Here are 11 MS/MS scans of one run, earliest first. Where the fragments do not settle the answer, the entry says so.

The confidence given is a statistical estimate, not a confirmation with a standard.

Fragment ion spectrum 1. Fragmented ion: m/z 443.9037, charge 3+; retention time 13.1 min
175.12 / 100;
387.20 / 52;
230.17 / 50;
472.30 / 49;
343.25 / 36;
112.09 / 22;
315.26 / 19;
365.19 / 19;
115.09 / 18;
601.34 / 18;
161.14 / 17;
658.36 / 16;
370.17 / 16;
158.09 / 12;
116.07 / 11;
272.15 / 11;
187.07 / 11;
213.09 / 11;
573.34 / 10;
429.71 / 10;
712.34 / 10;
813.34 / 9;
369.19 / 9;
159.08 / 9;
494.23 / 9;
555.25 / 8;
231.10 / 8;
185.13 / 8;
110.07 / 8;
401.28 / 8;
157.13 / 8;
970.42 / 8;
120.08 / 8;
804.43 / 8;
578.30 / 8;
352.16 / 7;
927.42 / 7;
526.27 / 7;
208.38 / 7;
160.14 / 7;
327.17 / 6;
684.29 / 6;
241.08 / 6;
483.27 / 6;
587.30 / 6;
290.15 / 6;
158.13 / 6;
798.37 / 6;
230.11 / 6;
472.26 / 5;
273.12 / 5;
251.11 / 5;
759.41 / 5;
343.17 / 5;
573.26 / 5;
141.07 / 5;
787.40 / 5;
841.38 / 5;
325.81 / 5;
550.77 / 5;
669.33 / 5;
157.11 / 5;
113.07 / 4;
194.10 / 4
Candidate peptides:
1) (tmt)-IEEGERPDR | 0.99
Ion assignments:
y1 175.12
y3 387.20
whole tag 230.17
b2 472.30
b1 343.25
imm(R-17) 112.09
a1 315.26
y6^2+ 365.19
b3 601.34
b4 658.36
y3-17 370.17
y1-17 158.09
y4^2+ 272.15
internal-EG 187.07
internal-PD 213.09
a3 573.34
y7^2+ 429.71
y6-17 712.34
y3-18 369.19
internal-EG-28 159.08
y8^2+ 494.23
y8-17 970.42
b8^2+ 578.30
y4-17 526.27
y2 290.15
b6^2+ 472.26
y2-17 273.12
a5 759.41
internal-GER 343.17
b5 787.40
y7-17 841.38
y1-18 157.11
y3^2+ 194.10

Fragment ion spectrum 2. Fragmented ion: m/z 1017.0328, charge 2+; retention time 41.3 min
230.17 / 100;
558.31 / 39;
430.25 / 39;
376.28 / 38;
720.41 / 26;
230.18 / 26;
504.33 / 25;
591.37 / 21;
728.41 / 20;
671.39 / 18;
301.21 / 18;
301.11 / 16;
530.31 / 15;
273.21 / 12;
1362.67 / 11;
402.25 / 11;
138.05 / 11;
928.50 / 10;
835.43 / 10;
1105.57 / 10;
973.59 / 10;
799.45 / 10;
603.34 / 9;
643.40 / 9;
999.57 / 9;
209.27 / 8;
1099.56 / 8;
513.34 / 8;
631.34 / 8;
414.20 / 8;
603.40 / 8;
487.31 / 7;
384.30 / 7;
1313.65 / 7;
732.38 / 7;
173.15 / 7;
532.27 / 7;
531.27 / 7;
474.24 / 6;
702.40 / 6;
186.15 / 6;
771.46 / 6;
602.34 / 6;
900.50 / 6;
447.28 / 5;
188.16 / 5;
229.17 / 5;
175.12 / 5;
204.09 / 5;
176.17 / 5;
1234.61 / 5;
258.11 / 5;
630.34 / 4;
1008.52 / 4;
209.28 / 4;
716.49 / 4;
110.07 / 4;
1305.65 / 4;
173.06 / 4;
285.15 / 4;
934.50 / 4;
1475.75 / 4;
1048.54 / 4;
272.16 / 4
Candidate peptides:
1) (tmt)-AEQLGAEGNVDESQK(tmt) | 0.99
Ion assignments:
whole tag 230.17
b3 558.31
b2 430.25
y1 376.28
y4 720.41
y2 504.33
y3 591.37
b5 728.41
b4 671.39
b1 301.21
internal-EGN 301.11
a3 530.31
a1 273.21
y11 1362.67
a2 402.25
b7 928.50
y5 835.43
y8 1105.57
b6 799.45
a4 643.40
b9 1099.56
y2-17 487.31
b11 1313.65
y4-18 702.40
a6 771.46
a7 900.50
y9 1234.61
internal-EQ 258.11
parent-17^2+ 1008.52
y10 1305.65
y6 934.50
y12 1475.75
y7 1048.54

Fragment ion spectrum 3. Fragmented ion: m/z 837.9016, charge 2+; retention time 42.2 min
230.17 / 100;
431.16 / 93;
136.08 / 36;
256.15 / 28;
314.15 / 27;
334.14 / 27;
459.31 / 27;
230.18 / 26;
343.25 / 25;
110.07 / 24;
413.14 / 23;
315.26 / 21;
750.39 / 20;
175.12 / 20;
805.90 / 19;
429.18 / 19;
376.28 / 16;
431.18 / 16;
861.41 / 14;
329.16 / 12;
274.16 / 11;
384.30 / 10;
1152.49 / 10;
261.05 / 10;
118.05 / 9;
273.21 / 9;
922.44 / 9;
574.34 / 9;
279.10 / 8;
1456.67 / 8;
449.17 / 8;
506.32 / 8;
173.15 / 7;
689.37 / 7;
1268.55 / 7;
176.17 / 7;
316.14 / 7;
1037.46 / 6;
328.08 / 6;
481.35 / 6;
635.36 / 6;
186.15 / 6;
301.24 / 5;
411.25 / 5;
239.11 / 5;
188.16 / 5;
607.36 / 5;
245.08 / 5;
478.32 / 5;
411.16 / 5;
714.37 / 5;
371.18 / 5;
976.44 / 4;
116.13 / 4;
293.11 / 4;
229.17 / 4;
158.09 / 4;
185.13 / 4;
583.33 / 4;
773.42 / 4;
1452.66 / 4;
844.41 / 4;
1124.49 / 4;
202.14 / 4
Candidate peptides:
1) (tmt)-IYEDGDDDM(ox)K(tmt) | 0.99
Ion assignments:
whole tag 230.17
imm(Y) 136.08
y2-64 459.31
b1 343.25
a1 315.26
b4 750.39
parent-64^2+ 805.90
y1 376.28
y6-64 861.41
b8 1152.49
b6 922.44
y3-64 574.34
b2 506.32
y4-64 689.37
y9-64 1268.55
b7 1037.46
b3 635.36
a3 607.36
a2 478.32
y7-64 976.44
a8 1124.49

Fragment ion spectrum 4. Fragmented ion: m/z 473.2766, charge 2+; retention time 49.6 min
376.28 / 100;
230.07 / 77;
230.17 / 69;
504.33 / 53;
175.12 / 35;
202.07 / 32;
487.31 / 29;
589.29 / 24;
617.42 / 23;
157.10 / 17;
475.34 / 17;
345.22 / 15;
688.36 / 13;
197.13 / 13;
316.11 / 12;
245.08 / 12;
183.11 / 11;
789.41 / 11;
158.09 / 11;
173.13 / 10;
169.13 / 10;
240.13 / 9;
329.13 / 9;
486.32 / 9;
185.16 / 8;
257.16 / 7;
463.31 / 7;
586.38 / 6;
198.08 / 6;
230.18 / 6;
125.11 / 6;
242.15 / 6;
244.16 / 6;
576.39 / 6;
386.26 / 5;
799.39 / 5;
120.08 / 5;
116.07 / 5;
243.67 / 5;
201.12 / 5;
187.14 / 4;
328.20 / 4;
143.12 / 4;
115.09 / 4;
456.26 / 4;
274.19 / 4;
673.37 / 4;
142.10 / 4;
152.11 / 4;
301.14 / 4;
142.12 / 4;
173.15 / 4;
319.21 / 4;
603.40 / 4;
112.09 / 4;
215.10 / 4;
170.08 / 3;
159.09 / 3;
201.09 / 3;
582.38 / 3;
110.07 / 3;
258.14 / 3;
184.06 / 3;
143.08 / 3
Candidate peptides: unidentified

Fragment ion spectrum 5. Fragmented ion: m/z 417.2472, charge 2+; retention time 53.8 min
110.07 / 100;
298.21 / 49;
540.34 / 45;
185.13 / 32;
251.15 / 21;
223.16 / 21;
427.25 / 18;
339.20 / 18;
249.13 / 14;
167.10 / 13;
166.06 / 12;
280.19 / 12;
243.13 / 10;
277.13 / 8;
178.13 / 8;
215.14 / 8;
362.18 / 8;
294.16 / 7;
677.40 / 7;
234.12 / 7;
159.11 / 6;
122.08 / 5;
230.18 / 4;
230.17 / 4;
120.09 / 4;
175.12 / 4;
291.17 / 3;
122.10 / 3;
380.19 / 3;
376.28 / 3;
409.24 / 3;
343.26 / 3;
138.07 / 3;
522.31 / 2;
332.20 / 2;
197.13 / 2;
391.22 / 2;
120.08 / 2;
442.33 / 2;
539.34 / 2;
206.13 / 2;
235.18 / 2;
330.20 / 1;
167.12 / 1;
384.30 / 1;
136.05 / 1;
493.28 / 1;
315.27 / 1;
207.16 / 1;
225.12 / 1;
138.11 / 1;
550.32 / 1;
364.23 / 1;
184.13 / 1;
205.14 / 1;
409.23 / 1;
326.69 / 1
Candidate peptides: unidentified

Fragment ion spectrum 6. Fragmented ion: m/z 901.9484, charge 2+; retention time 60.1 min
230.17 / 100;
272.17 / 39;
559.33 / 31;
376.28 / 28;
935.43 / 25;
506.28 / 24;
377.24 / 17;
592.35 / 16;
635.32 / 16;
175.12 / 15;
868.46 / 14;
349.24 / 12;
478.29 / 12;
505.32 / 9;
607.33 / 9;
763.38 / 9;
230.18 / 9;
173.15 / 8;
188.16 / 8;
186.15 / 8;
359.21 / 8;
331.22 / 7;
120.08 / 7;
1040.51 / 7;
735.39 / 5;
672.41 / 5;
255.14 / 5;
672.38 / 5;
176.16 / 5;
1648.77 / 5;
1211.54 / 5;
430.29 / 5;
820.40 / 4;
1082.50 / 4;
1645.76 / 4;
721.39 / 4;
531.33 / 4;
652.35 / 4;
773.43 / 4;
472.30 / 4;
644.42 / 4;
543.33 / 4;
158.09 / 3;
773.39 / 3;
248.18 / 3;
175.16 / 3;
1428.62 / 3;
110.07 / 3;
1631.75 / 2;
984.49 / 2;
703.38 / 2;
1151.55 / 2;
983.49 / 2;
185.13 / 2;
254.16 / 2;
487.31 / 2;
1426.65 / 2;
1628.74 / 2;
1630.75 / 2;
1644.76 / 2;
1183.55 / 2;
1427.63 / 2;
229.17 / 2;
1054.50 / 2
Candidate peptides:
1) (tmt)-FEEQGDFESEK(tmt) | 0.99
Ion assignments:
whole tag 230.17
y1 376.28
b6 935.43
b2 506.28
b1 377.24
y3 592.35
b3 635.32
y5 868.46
a1 349.24
a2 478.29
y2 505.32
a3 607.33
b4 763.38
imm(F) 120.08
y7 1040.51
a4 735.39
b8 1211.54
b5 820.40
b7 1082.50
y4 721.39
b10 13C 1428.62
y6 13C 984.49
y4-18 703.38
y8-17 1151.55
y6 983.49
y2-18 487.31
y10 1426.65
a8 1183.55
b10 1427.63
a7 1054.50

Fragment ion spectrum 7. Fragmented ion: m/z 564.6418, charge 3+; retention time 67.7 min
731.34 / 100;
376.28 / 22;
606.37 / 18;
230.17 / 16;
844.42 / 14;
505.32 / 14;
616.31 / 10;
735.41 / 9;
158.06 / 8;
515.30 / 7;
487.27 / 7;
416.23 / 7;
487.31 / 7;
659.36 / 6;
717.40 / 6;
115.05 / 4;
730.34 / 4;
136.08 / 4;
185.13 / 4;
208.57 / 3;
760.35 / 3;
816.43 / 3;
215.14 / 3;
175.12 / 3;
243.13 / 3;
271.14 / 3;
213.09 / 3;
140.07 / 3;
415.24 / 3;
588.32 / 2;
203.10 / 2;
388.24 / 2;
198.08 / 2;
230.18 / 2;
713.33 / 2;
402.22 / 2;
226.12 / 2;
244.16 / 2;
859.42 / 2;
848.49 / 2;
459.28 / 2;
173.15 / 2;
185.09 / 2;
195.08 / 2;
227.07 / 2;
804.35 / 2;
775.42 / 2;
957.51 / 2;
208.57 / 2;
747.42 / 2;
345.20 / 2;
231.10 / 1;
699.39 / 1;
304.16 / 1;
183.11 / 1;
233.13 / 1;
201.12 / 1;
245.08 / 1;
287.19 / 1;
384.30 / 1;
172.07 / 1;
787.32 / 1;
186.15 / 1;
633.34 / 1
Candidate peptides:
1) (tmt)-GEAEDILETEK(tmt) | 0.99
Ion assignments:
b5 731.34
y1 376.28
y3 606.37
whole tag 230.17
b6 844.42
y2 505.32
b4 616.31
y4 735.41
b3 487.27
b2 416.23
y2-18 487.31
y4-18 717.40
a6 816.43
internal-LE-28 215.14
internal-LE 243.13
internal-ET-18 213.09
a4 588.32
internal-ET-28 203.10
a2 388.24
b5-18 713.33
y2-18^2+ 244.16
y5 848.49
a3 459.28
internal-ED-18 227.07
b7 957.51
internal-ET 231.10
internal-ED 245.08
b1 287.19

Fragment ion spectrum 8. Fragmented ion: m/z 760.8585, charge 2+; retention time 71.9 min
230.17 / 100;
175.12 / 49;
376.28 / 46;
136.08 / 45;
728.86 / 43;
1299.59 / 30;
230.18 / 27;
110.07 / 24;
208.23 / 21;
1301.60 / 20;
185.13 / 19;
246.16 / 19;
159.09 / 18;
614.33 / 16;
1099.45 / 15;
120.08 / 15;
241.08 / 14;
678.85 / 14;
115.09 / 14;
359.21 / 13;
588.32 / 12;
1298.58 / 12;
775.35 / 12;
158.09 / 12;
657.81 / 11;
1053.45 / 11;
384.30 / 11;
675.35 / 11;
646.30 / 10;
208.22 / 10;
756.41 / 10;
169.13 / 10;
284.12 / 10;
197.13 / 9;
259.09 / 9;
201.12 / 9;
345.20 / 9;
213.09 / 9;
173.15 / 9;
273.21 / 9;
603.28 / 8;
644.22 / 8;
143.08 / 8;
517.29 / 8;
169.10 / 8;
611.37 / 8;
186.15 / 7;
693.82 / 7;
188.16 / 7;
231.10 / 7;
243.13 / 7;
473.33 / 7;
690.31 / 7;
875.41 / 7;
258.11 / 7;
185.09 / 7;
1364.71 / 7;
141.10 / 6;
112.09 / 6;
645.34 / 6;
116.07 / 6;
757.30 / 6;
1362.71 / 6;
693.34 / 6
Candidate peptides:
1) (tmt)-DWDELEEEAR | 0.90
Ion assignments:
whole tag 230.17
y1 175.12
y2 246.16
imm(W) 159.09
b4 775.35
y1-17 158.09
b3 646.30
b1 345.20
y7 875.41
imm(R-17) 112.09

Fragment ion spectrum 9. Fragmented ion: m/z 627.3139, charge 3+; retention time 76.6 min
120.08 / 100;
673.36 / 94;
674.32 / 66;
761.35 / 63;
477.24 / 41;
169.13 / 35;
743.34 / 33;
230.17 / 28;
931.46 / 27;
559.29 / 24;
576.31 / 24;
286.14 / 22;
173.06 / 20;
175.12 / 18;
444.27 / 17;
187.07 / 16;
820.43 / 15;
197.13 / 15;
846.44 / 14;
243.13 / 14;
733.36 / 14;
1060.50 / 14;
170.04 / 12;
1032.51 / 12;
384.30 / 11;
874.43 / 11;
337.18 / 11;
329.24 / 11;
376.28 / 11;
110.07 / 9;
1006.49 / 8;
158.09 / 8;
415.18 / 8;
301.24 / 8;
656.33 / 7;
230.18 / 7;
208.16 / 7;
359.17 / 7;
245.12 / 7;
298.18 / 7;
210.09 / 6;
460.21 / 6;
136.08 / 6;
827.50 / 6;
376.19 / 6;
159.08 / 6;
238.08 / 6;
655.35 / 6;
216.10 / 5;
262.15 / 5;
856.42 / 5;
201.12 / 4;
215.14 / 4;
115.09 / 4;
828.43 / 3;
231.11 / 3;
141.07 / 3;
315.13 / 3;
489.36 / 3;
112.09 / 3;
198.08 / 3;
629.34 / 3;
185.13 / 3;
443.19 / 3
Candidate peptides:
1) (tmt)-VDDDSLGEFPVTNSR | 0.99
Ion assignments:
imm(F) 120.08
y6 673.36
b4 674.32
b5 761.35
y4 477.24
internal-PV-28 169.13
b5-18 743.34
whole tag 230.17
b7 931.46
b3 559.29
y5 576.31
y1 175.12
b2 444.27
internal-GE 187.07
y7 820.43
internal-PV 197.13
a6 846.44
a5 733.36
b8 1060.50
a8 1032.51
b6 874.43
y6^2+ 337.18
b1 329.24
y9 1006.49
y1-17 158.09
a1 301.24
y6-17 656.33
y3-17 359.17
y2-17 245.12
internal-PVT 298.18
y4-17 460.21
y3 376.19
internal-GE-28 159.08
y6-18 655.35
internal-TN 216.10
y2 262.15
b6-18 856.42
internal-SL 201.12
imm(R-17) 112.09

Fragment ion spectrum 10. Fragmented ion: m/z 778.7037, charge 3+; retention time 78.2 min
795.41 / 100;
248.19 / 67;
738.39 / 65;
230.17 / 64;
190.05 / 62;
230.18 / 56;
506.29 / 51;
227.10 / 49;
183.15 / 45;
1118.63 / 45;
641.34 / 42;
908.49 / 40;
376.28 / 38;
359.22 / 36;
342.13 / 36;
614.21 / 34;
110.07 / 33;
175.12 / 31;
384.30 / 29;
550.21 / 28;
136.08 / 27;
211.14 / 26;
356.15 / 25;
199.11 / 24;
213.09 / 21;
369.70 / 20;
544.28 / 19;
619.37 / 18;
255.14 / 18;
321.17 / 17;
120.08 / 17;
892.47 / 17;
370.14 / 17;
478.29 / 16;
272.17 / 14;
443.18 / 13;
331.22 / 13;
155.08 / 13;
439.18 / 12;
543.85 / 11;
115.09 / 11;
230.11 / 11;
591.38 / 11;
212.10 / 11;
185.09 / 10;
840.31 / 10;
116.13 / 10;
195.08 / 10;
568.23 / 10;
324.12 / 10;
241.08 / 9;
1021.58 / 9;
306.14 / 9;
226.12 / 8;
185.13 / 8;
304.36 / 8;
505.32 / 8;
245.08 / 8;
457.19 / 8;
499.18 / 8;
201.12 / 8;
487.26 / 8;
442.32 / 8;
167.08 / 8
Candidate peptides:
1) (ac)-M(ox)TPEDPEETQPLLGPPGGSAPR | 0.99
Ion assignments:
y9 795.41
y8 738.39
b1 190.05
b2-64 227.10
y12 1118.63
y7 641.34
y10 908.49
internal-PED 342.13
b5-18 614.21
y1 175.12
internal-PEE 356.15
y8^2+ 369.70
y6 544.28
y2-17 255.14
y7^2+ 321.17
b3-18 370.14
y2 272.17
internal-TPED 443.18
internal-PEDP 439.18
internal-PGG 212.10
b7-18 840.31
b5-64 568.23
internal-PED-18 324.12
y11 1021.58
internal-PEET 457.19
b4-18 499.18
y5 487.26

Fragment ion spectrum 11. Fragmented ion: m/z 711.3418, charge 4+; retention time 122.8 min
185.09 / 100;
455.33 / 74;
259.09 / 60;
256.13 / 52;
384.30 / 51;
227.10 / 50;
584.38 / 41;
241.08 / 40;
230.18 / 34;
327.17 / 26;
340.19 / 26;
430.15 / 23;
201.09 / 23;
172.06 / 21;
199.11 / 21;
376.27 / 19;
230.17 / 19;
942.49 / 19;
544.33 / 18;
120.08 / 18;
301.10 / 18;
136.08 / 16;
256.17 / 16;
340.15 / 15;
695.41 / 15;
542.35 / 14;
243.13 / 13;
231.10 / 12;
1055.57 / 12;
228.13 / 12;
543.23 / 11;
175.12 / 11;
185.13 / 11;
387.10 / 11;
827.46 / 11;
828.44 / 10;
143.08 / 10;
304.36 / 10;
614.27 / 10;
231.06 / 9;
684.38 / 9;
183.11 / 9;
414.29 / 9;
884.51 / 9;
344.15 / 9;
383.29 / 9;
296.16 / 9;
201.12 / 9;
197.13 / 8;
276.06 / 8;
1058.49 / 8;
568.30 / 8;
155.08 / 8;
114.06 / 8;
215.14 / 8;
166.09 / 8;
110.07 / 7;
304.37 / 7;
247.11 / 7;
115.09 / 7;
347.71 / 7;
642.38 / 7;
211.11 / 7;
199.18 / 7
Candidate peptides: none found

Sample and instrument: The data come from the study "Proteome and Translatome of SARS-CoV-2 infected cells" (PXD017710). Source species: Homo sapiens. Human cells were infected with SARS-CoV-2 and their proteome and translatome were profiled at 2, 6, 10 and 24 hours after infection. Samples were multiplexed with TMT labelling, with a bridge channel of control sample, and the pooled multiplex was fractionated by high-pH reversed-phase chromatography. Methanol/chloroform precipitation, urea lysis, LysC/trypsin digestion, C18 SepPak desalting, TMT labelling, pooling, high-pH reversed-phase fractionation (8 fractions); Q Exactive HF. Sample details: run type: fraction series; material: cells; fraction: 1. The protein sample was treated with trypsin for digestion. MS/MS on Q Exactive HF, fragmentation by HCD.